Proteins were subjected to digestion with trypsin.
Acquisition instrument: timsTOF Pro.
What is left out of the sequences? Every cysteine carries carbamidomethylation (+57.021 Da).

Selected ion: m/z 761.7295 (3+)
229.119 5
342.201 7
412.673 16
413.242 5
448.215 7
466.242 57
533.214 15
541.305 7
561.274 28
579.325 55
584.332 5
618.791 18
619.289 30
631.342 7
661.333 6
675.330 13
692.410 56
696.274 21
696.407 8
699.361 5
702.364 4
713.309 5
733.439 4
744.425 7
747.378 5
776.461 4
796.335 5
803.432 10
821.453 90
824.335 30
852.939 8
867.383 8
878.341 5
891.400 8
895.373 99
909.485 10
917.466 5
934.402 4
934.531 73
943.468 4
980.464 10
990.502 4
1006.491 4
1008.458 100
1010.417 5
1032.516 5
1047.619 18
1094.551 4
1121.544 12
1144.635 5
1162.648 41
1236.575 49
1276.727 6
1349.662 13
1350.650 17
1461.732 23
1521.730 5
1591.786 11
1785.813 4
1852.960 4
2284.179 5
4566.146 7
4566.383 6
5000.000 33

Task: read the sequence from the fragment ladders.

The precursor has m/z 761.7295 and charge 3+, which gives a neutral mass of 2282.167 Da.

Reading the y ions from the C-terminus, with water plus a proton (19.018) as the start:
y(n) 466.242: +447.224 = an unresolved gap
y(n) 579.325: +113.083 = L/I
y(n) 692.410: +113.085 = L/I
y(n) 821.453: +129.043 = E
y(n) 934.531: +113.078 = L/I
y(n) 1047.619: +113.088 = L/I
y(n) 1162.648: +115.029 = D
Whole peptide (MH+) minus the last y ion: 1120.53 = an unresolved gap

Stepping through the b ions from the N-terminus, beginning from a proton (1.007):
b(n) 533.214: +532.207 = an unresolved gap
b(n) 696.274: +163.060 = Y
b(n) 824.335: +128.061 = Q
b(n) 895.373: +71.038 = A
b(n) 1008.458: +113.085 = L/I
b(n) 1121.544: +113.086 = L/I
b(n) 1236.575: +115.031 = D
b(n) 1349.662: +113.087 = L/I
b(n) 1591.786: +242.124 = a gap (could be E + L/I, or K + N, in either order)

What the steps support is {532.207}YQALLDLLELL{447.224}; they leave the rest open. I and L are not distinguished.

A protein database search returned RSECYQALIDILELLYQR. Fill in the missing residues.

532.207: RSEC[+57.0215], 532.206 by calculation
447.224: YQR, 447.223 by calculation
Calculated mass 2282.173 Da; observed 2282.167 Da.

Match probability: 0.99
Peak labels: {"466.242": "y3", "579.325": "y4", "692.410": "y5", "821.453": "y6", "934.531": "y7", "1047.619": "y8", "1162.648": "y9", "533.214": "b4", "696.274": "b5", "824.335": "b6", "412.673": "b6^2+", "895.373": "b7", "1008.458": "b8", "1121.544": "b9", "561.274": "b9^2+", "1236.575": "b10", "618.791": "b10^2+", "1349.662": "b11", "675.330": "b11^2+", "1591.786": "b13", "852.939": "b14^2+", "909.485": "b15^2+", "1144.635": "y9-H2O", "878.341": "b7-NH3", "867.383": "a7", "980.464": "a8", "229.119": "internal ID", "342.201": "internal LID", "413.242": "internal ALID"}